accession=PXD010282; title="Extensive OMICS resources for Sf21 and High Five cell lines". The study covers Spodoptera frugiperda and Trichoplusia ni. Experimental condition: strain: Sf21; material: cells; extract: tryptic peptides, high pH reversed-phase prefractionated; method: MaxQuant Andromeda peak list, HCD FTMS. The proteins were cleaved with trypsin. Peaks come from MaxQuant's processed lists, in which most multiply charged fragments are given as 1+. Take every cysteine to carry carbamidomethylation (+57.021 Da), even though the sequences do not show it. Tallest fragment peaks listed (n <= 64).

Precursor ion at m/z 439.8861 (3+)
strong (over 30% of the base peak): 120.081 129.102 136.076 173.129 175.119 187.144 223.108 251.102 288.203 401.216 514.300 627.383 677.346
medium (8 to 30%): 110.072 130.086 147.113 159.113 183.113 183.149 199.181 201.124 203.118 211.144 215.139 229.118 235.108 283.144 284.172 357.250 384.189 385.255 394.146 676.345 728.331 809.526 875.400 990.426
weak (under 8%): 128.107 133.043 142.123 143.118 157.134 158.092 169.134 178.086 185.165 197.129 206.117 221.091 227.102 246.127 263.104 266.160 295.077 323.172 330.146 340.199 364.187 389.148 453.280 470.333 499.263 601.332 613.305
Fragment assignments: 147.113 = y1 +K | 284.172 = y2 +H | 499.263 = y4 +SQ | 613.305 = y5 +N | 728.331 = y6 +D | 875.400 = y7 +F | 990.426 = y8 +D | 215.139 = b2 +TL | 129.102 = y1-H2O | 130.086 = y1-NH3 | 266.160 = y2-H2O | 197.129 = b2-H2O | 187.144 = a2 | 110.072 = Imm-H | 120.081 = Imm-F
Sequence: TLLDFDNSQHK (99%)
Molecular formula: C57H88N16O20
Theoretical neutral mass: 1316.6361 Da
Share of listed intensity explained: 28%
Bonds covered: 8 of 10
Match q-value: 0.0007
Neutral mass: 1316.636 Da
Order not shown by the fragments: T1-L2, S8-Q9